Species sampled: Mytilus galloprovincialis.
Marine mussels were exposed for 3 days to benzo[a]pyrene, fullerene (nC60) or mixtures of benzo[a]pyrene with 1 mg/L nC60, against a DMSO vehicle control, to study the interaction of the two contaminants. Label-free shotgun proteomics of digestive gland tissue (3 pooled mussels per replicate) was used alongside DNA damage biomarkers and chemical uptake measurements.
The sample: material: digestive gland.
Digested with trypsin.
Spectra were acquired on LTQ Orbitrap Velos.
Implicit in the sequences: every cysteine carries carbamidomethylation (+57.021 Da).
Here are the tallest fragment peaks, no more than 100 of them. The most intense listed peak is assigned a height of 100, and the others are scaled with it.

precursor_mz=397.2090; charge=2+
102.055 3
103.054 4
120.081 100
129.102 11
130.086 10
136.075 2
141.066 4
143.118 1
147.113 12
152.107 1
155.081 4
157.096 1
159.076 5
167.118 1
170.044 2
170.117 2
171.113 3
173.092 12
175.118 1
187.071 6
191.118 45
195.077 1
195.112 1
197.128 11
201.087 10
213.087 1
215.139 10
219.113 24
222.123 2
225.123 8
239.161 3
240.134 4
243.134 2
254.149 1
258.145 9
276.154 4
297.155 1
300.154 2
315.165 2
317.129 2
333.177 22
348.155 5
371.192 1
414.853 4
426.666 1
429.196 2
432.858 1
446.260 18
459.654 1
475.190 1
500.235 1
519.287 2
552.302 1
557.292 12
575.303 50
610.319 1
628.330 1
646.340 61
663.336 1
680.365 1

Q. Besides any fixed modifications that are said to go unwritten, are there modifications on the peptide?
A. None to report.

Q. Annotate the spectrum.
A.
102.055  E immonium
120.081  F immonium
129.102  y1-H2O
130.086  y1-NH3
143.118  int LG-CO
147.113  y1
159.076  int GE-CO
171.113  int LG
173.092  int AE-CO
187.071  int GE
191.118  a2
201.087  int AE
215.139  int EL-CO
219.113  b2
225.123  int EL-H2O
243.134  int EL
258.145  y2-H2O
276.154  y2
300.154  int ELG
315.165  y3-H2O
333.177  y3
348.155  b3
371.192  int AELG
429.196  int ELGE
446.260  y4
557.292  y5-H2O
575.303  y5
628.330  y6-H2O
646.340  y6

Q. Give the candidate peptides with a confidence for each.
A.
1. FAELGEK, probability 99%